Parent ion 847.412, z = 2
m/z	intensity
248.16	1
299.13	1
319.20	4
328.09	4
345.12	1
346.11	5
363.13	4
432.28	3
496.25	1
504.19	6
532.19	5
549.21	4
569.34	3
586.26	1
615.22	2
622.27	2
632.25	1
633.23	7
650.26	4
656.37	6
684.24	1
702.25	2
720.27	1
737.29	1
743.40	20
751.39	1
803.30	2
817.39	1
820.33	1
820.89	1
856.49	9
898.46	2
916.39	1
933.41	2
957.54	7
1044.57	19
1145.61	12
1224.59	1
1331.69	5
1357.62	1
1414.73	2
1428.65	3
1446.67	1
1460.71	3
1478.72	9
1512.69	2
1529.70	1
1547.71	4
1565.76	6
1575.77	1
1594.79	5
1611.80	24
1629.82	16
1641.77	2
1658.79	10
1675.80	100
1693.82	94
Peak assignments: 248.16 -> y2 +TK | 319.20 -> y3 +A | 432.28 -> y4 +L | 569.34 -> y5 +H | 656.37 -> y6 +S | 743.40 -> y7 +S | 856.49 -> y8 +I | 957.54 -> y9 +T | 1044.57 -> y10 +S | 1145.61 -> y11 +T | 1331.69 -> y12 +W | 1478.72 -> y13 +M(ox) | 1565.76 -> y14 +S | 363.13 -> b3 +QSM(ox) | 549.21 -> b4 +W | 650.26 -> b5 +T | 737.29 -> b6 +S | 1446.67 -> b13 | 1547.71 -> b14 +T | 1414.73 -> y13-CH4SO | 1460.71 -> y13-H2O | 299.13 -> b3-CH4SO | 345.12 -> b3-H2O | 346.11 -> b3-NH3 | 532.19 -> b4-NH3 | 586.26 -> b5-CH4SO | 632.25 -> b5-H2O | 633.23 -> b5-NH3 | 820.33 -> b7-H2O | 933.41 -> b8-H2O | 1357.62 -> b12-H2O | 1428.65 -> b13-H2O | 1529.70 -> b14-H2O | 622.27 -> a5 | 1693.82 -> precursor
Putative peptide: QSM(ox)WTSTISSHLATK (near certain)
Modified residues: oxidation on M3
Molecular formula: C72H116N20O25S
Theoretical neutral mass: 1692.8141 Da
Matched intensity: 57%
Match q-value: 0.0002
Source protein: Dihydropteridine reductase (Qdpr, Q8BVI4)
Location: 107-121
Protein's organism: Mus musculus
Precursor neutral mass: 1692.809 Da

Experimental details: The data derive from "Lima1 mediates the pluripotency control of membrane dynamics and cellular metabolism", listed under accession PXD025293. Sample: Mus musculus. The sample: treatment: proximity-dependent biotinylation of Lima1 interactors; extract: anti-biotin antibody enrichment of biotinylated peptides. Digestion of the proteins employed trypsin. Acquired on timsTOF Pro. The software merged each recognised isotope cluster into one peak at charge 1.